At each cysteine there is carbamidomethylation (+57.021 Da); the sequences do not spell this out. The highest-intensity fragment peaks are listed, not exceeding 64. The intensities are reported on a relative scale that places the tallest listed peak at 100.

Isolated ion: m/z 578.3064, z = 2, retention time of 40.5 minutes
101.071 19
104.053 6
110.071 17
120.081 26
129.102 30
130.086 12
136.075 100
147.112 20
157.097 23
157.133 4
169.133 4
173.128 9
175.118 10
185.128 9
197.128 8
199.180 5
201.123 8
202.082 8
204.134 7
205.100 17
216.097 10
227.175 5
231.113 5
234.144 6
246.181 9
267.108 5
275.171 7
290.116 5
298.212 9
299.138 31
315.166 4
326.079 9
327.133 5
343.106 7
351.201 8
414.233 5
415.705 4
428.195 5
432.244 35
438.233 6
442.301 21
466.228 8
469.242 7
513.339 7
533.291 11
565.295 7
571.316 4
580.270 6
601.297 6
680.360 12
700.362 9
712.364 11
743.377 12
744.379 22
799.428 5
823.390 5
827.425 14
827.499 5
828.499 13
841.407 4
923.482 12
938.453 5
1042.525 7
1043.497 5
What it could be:
1. ISQFFTPTSK (confidence 0.99)
Modified residues: none
Molecular formula: C54H82N12O16
Calculated monoisotopic mass: 1154.5972 Da
Precursor error: +0.9 ppm
Peak assignments:
mz,ion
101.07,imm Q
120.08,imm F
129.10,y(1)-H2O
130.09,y(1)-NH3
147.11,y(1)
173.13,a(2)
201.12,b(2)
234.14,y(2)
414.23,y(4)-H2O
432.24,y(4)
469.24,y(8)-H2O^2
533.29,y(5)
680.36,y(6)
827.43,y(7)
938.45,y(8)-NH3
1042.53,y(9)

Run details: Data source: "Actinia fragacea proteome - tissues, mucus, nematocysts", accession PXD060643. The sample originates from Actinia fragacea. Proteins were cut into peptides with trypsin. MS used: Q Exactive HF.